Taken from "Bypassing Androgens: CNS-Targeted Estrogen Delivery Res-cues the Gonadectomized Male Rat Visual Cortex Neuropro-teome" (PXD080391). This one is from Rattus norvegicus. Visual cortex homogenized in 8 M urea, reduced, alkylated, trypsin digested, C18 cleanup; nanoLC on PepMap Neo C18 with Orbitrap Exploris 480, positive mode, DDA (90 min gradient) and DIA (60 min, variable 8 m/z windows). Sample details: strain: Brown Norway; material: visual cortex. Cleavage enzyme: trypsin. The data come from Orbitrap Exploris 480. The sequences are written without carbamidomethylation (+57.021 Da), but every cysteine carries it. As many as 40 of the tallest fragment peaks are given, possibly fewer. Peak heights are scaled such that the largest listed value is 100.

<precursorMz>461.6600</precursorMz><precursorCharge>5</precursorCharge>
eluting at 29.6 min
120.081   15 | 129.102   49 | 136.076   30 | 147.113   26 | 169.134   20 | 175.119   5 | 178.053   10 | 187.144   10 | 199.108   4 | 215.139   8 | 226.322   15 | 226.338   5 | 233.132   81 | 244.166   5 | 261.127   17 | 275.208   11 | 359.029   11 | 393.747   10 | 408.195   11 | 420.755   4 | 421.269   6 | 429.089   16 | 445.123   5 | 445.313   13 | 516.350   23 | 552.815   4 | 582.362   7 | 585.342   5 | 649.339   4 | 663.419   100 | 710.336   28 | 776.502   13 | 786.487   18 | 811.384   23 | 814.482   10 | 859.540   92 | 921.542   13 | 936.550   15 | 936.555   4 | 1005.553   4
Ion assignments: y1 147.113, y2 244.166, y5 582.362, y8 936.550, b9 1005.553, b10(2+) 552.815, y1-18 129.102, immonium Y 136.076
Best candidate: AKVQKPHTDVTYPEKPLQPK
Confidence: very likely, 90%
Mods: none; Molecular formula: C105H170N28O30; Calculated monoisotopic mass: 2303.2638 Da; Error: -0.1 ppm; Bonds covered: 6 of 19; Protein match: NADH:ubiquinone oxidoreductase subunit V3 (Ndufv3, G3V644); Residues: 199-218; Taxon: Rattus norvegicus; Order not fixed by the main ion series: A1-D9, T11-Y12, P13-K15, P16-Q18